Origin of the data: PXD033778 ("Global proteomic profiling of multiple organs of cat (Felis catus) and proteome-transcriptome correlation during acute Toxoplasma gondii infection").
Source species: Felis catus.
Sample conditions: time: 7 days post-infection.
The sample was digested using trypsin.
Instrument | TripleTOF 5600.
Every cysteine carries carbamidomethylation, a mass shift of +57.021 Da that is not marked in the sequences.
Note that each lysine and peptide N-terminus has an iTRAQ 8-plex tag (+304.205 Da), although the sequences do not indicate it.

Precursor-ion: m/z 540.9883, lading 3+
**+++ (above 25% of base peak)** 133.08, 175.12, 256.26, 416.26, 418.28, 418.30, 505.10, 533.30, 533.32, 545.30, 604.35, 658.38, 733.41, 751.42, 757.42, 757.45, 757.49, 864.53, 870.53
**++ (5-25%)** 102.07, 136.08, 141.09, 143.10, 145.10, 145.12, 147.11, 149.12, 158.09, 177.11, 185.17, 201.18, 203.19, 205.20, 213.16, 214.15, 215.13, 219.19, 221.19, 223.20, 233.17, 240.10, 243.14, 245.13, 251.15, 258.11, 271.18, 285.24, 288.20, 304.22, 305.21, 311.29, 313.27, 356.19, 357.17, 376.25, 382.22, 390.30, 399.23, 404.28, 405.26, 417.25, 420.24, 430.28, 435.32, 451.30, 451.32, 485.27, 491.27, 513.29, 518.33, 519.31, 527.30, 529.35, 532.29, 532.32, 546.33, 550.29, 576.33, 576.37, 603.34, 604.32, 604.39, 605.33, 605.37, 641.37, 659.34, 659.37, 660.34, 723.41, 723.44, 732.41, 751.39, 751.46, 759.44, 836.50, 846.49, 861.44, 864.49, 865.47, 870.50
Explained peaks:
| m/z | ion |
|---|---|
| 175.12 | y(1) +R |
| 288.20 | y(2) +L |
| 416.26 | y(3) +Q |
| 545.30 | y(4) +E |
| 658.38 | y(5) +L |
| 757.45 | y(6) +V |
| 870.53 | y(7) +L |
| 418.30 | b(1) +L |
| 533.32 | b(2) +D |
| 604.35 | b(3) +A |
| 751.42 | b(4) +F |
| 158.09 | y(1)-17 |
| 271.18 | y(2)-17 |
| 399.23 | y(3)-17 |
| 527.30 | y(4)-18 |
| 641.37 | y(5)-17 |
| 733.41 | b(4)-18 |
| 846.49 | b(5)-18 |
| 390.30 | a(1) |
| 576.37 | a(3) |
| 723.44 | a(4) |
| 305.21 | whole tag |
Best candidate: LDAFLVLEQLR
Estimated confidence: almost certain
Modified residues: only the fixed ones
Formula: C68[13C]7H125N18[15N]O20
Calculated mass: 1619.9553 Da
Share of listed intensity explained: 43%
Cleavages seen: 10 of 10
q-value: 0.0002
Taxon: Felis catus
Neutral mass: 1619.943 Da
Order not shown by the fragments: none